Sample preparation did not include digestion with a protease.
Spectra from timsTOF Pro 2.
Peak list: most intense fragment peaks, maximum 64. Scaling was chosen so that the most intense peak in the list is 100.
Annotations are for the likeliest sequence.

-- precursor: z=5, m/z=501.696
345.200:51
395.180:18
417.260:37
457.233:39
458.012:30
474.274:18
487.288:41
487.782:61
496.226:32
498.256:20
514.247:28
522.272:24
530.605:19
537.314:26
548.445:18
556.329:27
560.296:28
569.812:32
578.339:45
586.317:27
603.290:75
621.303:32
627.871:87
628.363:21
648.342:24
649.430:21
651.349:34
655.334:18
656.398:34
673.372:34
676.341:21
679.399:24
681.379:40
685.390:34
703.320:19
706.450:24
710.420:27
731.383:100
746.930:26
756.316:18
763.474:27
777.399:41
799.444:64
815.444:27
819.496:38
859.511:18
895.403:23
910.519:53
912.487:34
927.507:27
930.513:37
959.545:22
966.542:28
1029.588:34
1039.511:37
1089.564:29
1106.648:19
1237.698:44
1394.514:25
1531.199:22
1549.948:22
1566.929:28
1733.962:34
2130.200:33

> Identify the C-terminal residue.
K = lysine.

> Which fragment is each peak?
345.20 y3 +PTK
603.29 y5 +EE
731.38 y6 +K
859.51 y7 +K
930.51 y8 +A
1029.59 y9 +V
627.87 y11²⁺ +PK
1566.93 y14 +ALK
819.50 y15²⁺ +A
514.25 b5
457.23 y4-NH3
912.49 y8-H2O
1237.70 y11-NH3
1549.95 y14-NH3
395.18 b4-H2O
496.23 b5-H2O
628.36 y11²⁺+i

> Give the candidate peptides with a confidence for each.
1. PLSDTKKPAALKPKVAKKEEPTK - secure, 99%

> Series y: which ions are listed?
y3, y5, y6, y7, y8, y9, y11, y14 and y15.